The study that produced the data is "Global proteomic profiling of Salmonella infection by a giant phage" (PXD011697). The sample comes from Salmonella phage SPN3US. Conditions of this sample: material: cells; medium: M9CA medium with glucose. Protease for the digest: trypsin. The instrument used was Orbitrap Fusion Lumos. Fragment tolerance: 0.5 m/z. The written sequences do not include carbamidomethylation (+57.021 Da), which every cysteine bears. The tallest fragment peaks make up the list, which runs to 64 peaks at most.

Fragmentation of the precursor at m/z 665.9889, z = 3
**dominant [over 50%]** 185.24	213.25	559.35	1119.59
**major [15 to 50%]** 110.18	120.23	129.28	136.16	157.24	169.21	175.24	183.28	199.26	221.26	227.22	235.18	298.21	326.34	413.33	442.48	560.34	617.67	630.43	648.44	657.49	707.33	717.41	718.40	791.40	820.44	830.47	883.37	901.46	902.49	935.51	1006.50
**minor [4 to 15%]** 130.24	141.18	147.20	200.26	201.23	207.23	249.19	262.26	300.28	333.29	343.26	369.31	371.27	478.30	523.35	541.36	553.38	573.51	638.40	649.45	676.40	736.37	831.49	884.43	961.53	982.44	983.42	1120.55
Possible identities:
#1 TFNCGVGM[Oxidation]VIALSAPEADK | confident
Formula: C85H138N22O29S2
Monoisotopic mass: 1994.9441 Da
Precursor mass error: +0.4 ppm
Explained intensity: 32%
Precursor neutral mass: 1994.945 Da
Fragment annotation:
120.23 → imm(F)
147.20 → y1
221.26 → a2
249.19 → b2
262.26 → y2
333.29 → y3
442.48 → y9-H2O²⁺ or b8²⁺
523.35 → b4
541.36 → y5-H2O
559.35 → y5
560.34 → y5 M+1
630.43 → y6
717.41 → y7
736.37 → b7
830.47 → y8
831.49 → y8 M+1
883.37 → b8
884.43 → b8 M+1
901.46 → y9
902.49 → y9 M+1
982.44 → b9